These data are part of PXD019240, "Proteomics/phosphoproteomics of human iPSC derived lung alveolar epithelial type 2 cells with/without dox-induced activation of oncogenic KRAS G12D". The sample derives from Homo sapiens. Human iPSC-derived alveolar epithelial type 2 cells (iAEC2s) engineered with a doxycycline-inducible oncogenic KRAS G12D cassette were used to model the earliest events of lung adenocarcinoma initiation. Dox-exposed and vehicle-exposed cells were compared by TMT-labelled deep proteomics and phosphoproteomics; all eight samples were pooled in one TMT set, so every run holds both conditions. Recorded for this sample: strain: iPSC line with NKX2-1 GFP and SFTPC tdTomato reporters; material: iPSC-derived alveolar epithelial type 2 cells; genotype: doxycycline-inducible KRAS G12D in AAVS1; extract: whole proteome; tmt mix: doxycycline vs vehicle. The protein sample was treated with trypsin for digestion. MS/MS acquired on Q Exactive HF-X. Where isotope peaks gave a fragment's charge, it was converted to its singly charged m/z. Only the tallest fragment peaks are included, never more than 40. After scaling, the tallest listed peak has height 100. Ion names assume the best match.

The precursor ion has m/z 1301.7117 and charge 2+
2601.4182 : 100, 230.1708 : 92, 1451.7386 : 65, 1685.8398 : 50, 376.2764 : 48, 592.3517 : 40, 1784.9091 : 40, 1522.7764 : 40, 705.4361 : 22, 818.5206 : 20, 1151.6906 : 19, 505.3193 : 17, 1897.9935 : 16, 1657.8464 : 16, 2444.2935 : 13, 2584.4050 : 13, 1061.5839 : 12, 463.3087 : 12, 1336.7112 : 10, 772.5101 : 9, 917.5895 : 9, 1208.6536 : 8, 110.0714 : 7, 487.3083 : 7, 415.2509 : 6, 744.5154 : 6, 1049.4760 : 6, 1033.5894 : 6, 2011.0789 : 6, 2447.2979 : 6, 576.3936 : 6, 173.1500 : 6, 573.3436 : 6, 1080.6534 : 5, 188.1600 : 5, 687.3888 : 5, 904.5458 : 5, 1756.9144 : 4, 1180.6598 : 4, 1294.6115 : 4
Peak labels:
376.28	y1 +K(tmt)
505.32	y2 +E
592.35	y3 +S
705.44	y4 +L
818.52	y5 +L
917.59	y6 +V
1080.65	y7 +Y
1151.69	y8 +A
415.25	b2 +(tmt)-GQ
772.51	b3 +K(tmt)
1061.58	b5 +C(cam)E
1208.65	b6 +F
1336.71	b7 +Q
1451.74	b8 +D
1522.78	b9 +A
1685.84	b10 +Y
1784.91	b11 +V
1897.99	b12 +L
2011.08	b13 +L
487.31	y2-H2O
744.52	a3
1033.59	a5
1180.66	a6
1657.85	a10
1756.91	a11
230.17	tag ion
Leading candidate: (tmt)-GQK(tmt)C(cam)EFQDAYVLLSEK(tmt), probability 99%
PTMs: a TMT 6/10/11-plex tag on the N-terminus, a TMT 6/10/11-plex tag on K3, carbamidomethylation on C4 and a TMT 6/10/11-plex tag on K16; Molecular formula: C108[13C]12H191N24[15N]3O34S; Error: +0.3 ppm; Bonds covered: 13 of 15; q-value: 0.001; Species: Homo sapiens; Precursor neutral mass: 2601.409 Da; Stretches of unproven order: G1-Q2, C4-E5